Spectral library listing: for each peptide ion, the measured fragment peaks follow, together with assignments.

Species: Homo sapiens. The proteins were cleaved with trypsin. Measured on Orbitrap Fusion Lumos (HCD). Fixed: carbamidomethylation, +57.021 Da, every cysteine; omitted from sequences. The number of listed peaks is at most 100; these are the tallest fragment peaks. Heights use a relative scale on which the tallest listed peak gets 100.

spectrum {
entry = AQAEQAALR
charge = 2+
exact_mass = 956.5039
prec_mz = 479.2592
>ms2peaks
m/z 131.118 intensité 4
m/z 137.116 intensité 1
m/z 155.081 intensité 3
m/z 166.050 intensité 5
m/z 172.108 intensité 2 (a2)
m/z 175.119 intensité 8 (y1)
m/z 183.076 intensité 19 (b2-17)
m/z 183.113 intensité 1
m/z 200.103 intensité 28 (b2)
m/z 201.087 intensité 2 (int(AE))
m/z 225.123 intensité 3
m/z 240.098 intensité 1
m/z 242.150 intensité 6
m/z 243.109 intensité 1
m/z 254.113 intensité 1 (b3-17)
m/z 271.140 intensité 7 (b3)
m/z 271.176 intensité 1 (y2-17)
m/z 288.203 intensité 3 (y2)
m/z 311.135 intensité 1 (int(QAE-18))
m/z 312.120 intensité 1
m/z 329.146 intensité 2 (int(QAE))
m/z 342.214 intensité 1 (y3-17)
m/z 345.225 intensité 3
m/z 359.241 intensité 6 (y3)
m/z 382.173 intensité 1 (b4-18)
m/z 400.184 intensité 3 (b4)
m/z 413.221 intensité 5
m/z 430.278 intensité 12 (y4)
m/z 434.737 intensité 9 (y8-18^2)
m/z 453.228 intensité 2
m/z 456.257 intensité 1
m/z 461.743 intensité 5
m/z 462.239 intensité 3
m/z 470.749 intensité 1 (precursor-17^2)
m/z 471.223 intensité 2
m/z 473.284 intensité 3
m/z 520.287 intensité 2
m/z 540.326 intensité 1
m/z 541.312 intensité 3 (y5-17)
m/z 544.321 intensité 1
m/z 558.338 intensité 20 (y5)
m/z 601.343 intensité 7
m/z 652.341 intensité 1
m/z 669.368 intensité 3 (y6-18)
m/z 687.380 intensité 25 (y6)
m/z 698.363 intensité 3
m/z 715.387 intensité 31
m/z 740.406 intensité 2 (y7-18)
m/z 741.392 intensité 3 (y7-17)
m/z 758.417 intensité 100 (y7)
m/z 826.420 intensité 6
m/z 843.445 intensité 4
m/z 854.411 intensité 1
m/z 869.451 intensité 12 (y8-17)
}
Certainty: 0.99

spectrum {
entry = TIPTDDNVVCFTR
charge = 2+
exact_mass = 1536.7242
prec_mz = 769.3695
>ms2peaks
m/z 110.071 intensité 3
m/z 120.080 intensité 16 (imm. F)
m/z 127.086 intensité 4
m/z 129.102 intensité 4
m/z 130.065 intensité 4
m/z 136.075 intensité 10
m/z 137.116 intensité 4
m/z 143.118 intensité 3
m/z 155.127 intensité 3
m/z 159.091 intensité 4
m/z 171.112 intensité 13 (int(PT-28))
m/z 172.108 intensité 3
m/z 173.129 intensité 3
m/z 175.118 intensité 9 (y1)
m/z 178.053 intensité 5
m/z 183.148 intensité 3
m/z 185.128 intensité 4
m/z 186.087 intensité 3
m/z 187.109 intensité 5
m/z 187.127 intensité 4
m/z 187.144 intensité 42 (a2)
m/z 197.128 intensité 5 (b2-18)
m/z 199.107 intensité 9 (int(PT))
m/z 201.124 intensité 5
m/z 210.025 intensité 6
m/z 215.102 intensité 3
m/z 215.139 intensité 15 (b2)
m/z 226.117 intensité 3
m/z 228.134 intensité 4
m/z 233.164 intensité 10
m/z 243.134 intensité 6
m/z 246.156 intensité 4
m/z 251.103 intensité 3
m/z 252.179 intensité 4
m/z 258.108 intensité 6
m/z 283.141 intensité 4
m/z 314.136 intensité 5 (int(PTD))
m/z 343.160 intensité 6
m/z 369.152 intensité 3
m/z 423.237 intensité 6 (y3)
m/z 429.162 intensité 6 (int(PTDD))
m/z 472.204 intensité 12
m/z 484.346 intensité 3
m/z 485.342 intensité 7
m/z 496.216 intensité 3
m/z 526.179 intensité 7
m/z 532.291 intensité 3
m/z 543.207 intensité 4 (int(PTDDN))
m/z 560.282 intensité 10
m/z 570.291 intensité 5
m/z 583.267 intensité 23 (y4)
m/z 614.288 intensité 4
m/z 618.818 intensité 4
m/z 625.247 intensité 7
m/z 631.368 intensité 4
m/z 633.372 intensité 6
m/z 642.274 intensité 11 (int(PTDDNV))
m/z 653.299 intensité 6 (y11-18^2)
m/z 653.913 intensité 3
m/z 657.307 intensité 4
m/z 659.348 intensité 7
m/z 662.305 intensité 100 (y11^2)
m/z 663.240 intensité 7
m/z 681.254 intensité 7
m/z 682.336 intensité 44 (y5)
m/z 692.329 intensité 5
m/z 705.367 intensité 6
m/z 707.231 intensité 14
m/z 712.355 intensité 4
m/z 722.324 intensité 4
m/z 725.243 intensité 46
m/z 725.371 intensité 4
m/z 741.342 intensité 3
m/z 760.372 intensité 5 (precursor-18^2)
m/z 781.405 intensité 14 (y6)
m/z 786.308 intensité 4
m/z 822.409 intensité 4
m/z 883.594 intensité 6
m/z 895.448 intensité 23 (y7)
m/z 915.356 intensité 4
m/z 950.487 intensité 3
m/z 951.504 intensité 4
m/z 953.631 intensité 6
m/z 954.636 intensité 13
m/z 970.489 intensité 4
m/z 972.957 intensité 4
m/z 989.436 intensité 6
m/z 1010.478 intensité 20 (y8)
m/z 1067.723 intensité 7
m/z 1082.536 intensité 4
m/z 1083.535 intensité 4
m/z 1092.508 intensité 5
m/z 1094.516 intensité 3
m/z 1125.505 intensité 46 (y9)
m/z 1139.601 intensité 4
m/z 1181.630 intensité 4
m/z 1226.549 intensité 37 (y10)
m/z 1236.550 intensité 8
m/z 1255.570 intensité 10
m/z 1323.602 intensité 71 (y11)
}
Certainty: 0.99